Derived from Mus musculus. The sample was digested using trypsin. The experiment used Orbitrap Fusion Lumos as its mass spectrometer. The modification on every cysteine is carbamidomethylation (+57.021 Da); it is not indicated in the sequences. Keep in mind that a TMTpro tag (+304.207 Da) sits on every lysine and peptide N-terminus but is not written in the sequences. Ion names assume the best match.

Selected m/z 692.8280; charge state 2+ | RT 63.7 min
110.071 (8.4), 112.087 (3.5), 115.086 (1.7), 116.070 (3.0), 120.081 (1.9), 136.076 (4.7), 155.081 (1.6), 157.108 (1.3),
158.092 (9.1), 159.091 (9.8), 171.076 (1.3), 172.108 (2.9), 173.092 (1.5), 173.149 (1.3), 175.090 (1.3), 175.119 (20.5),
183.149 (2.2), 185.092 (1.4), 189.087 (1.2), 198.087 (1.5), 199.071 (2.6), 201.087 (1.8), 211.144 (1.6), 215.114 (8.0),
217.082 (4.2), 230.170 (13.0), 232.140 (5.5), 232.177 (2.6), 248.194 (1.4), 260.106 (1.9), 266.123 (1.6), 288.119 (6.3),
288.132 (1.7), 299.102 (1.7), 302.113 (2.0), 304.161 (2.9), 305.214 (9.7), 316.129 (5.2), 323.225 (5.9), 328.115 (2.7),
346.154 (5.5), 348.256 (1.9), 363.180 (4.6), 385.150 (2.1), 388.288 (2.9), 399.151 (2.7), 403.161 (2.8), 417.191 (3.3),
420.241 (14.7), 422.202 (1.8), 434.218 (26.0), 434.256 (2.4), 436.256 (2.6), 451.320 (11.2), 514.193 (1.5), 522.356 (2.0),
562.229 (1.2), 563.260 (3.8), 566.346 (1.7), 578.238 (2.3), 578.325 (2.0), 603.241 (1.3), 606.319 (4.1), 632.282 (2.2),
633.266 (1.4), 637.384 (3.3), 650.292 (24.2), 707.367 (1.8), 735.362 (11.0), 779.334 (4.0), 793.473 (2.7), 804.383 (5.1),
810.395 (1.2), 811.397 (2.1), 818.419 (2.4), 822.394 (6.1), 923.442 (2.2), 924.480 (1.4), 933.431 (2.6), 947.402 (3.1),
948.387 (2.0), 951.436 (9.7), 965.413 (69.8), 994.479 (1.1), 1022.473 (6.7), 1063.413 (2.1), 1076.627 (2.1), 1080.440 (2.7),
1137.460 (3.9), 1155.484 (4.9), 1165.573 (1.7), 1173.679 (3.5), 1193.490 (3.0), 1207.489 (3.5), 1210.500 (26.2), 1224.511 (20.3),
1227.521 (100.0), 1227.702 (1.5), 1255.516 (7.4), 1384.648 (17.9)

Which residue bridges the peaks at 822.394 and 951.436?
Spacing 129.042 -> glutamate (E), residue mass 129.043.

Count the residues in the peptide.
The peptide has 9 residues.

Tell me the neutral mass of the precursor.
1383.641 Da, found by subtracting 1.00728 from the m/z and multiplying the difference by 2.

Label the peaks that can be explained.
R-NH3 immonium = 112.087, y1-H2O = 157.108, y1-NH3 = 158.092, W immonium = 159.091, int EA-CO = 173.092, y1 = 175.119, int ES-CO = 189.087, int ES-H2O = 199.071, int EA = 201.087, y2-NH3 = 215.114, int ES = 217.082, y2 = 232.140, int AMG = 260.106, int SEA = 288.119, int WE-CO = 288.132, tag ion = 305.214, int WE = 316.129, y3-NH3 = 346.154, y3 = 363.180, int WES-H2O = 385.150, int WES = 403.161, y4-NH3 = 417.191, b1 = 420.241, y4 = 434.218, y5 = 563.260, a2 = 578.325, b2 = 606.319, y6-H2O = 632.282, y6-NH3 = 633.266, y6 = 650.292, a3 = 707.367, b3 = 735.362, y7 = 779.334, b4-H2O = 804.383, b4 = 822.394, a5 = 923.442, b5-H2O = 933.431, y8-H2O = 947.402, y8-NH3 = 948.387, b5 = 951.436, y8 = 965.413, a6 = 994.479, b6 = 1022.473, parent = 1384.648

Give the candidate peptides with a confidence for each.
DWESEAMGR (0.99)

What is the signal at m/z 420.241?
m/z 420.241, ion b1, the first residue (D), charge 1+.

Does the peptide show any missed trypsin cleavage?
There are none.

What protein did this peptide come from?
Cordon-bleu protein-like 1 (Cobll1, Q3UMF0), residues 830 to 838.